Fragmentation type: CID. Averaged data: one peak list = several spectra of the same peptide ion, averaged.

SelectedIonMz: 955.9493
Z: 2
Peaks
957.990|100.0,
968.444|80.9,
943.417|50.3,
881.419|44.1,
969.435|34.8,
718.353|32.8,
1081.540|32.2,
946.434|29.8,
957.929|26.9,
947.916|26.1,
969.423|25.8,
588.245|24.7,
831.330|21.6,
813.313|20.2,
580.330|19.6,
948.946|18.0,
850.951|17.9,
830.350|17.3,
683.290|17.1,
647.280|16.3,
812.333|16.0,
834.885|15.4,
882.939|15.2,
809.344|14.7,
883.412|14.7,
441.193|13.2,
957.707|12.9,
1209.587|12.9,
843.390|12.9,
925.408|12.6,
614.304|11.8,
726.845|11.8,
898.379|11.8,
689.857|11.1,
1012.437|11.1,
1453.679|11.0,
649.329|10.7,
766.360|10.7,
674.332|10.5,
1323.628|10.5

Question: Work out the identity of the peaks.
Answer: 718.353 y6, 881.419 y7, 968.444 y8, 1081.540 y9, 1209.587 y10, 1323.628 y11, 726.845 y12(2+), 834.885 y14(2+), 588.245 b5, 830.350 b7, 943.417 b8, 441.193 b4-18, 812.333 b7-18, 813.313 b7-17, 925.408 b8-18, 1012.437 b9-18, 969.435 y8 M+1

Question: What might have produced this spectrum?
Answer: EISEENQISYAC[+57.0215]NVVR
Assignment confidence: secure, 99%
Competing matches: none close